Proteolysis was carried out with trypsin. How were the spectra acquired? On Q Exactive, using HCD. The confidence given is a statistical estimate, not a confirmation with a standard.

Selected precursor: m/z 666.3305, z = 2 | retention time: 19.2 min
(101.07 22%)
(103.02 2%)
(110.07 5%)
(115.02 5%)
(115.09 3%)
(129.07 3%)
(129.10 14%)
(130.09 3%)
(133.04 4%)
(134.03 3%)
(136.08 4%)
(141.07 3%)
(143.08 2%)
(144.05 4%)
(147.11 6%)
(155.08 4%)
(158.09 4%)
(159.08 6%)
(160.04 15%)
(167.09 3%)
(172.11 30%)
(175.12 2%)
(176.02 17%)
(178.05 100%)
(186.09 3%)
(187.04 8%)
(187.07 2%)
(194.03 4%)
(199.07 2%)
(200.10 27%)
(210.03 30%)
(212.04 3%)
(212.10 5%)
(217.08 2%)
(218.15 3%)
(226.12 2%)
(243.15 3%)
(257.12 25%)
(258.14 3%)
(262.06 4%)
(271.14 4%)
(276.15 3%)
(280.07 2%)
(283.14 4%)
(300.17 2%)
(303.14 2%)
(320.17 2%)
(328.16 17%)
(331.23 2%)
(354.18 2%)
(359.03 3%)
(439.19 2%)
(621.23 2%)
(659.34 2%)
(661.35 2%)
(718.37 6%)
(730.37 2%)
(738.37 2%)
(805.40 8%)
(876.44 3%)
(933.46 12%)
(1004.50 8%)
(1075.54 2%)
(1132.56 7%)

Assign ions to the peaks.
y1 +K at 147.11, y2 +A at 218.15, y3 +L at 331.23, y7 at 661.35, y8 +G at 718.37, y9 +S at 805.40, y10 +A at 876.44, y11 +G at 933.46, y12 +A at 1004.50, y13 +A at 1075.54, y14 +G at 1132.56, b1 +[+57.0215]-A at 129.07, b2 +A at 200.10, b3 +G at 257.12, b4 +A at 328.16, y1-18 at 129.10, y1-17 at 130.09, a1 at 101.07, a2 at 172.11, a4 at 300.17, int(AGAA) at 271.14

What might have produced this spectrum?
* [+57.0215]-AAGAAGASGGGTDLAK (prob. 0.85)
* anything else (prob. 0.15)

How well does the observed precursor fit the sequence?
Error in ppm: -0.9 (calculated m/z 666.3311).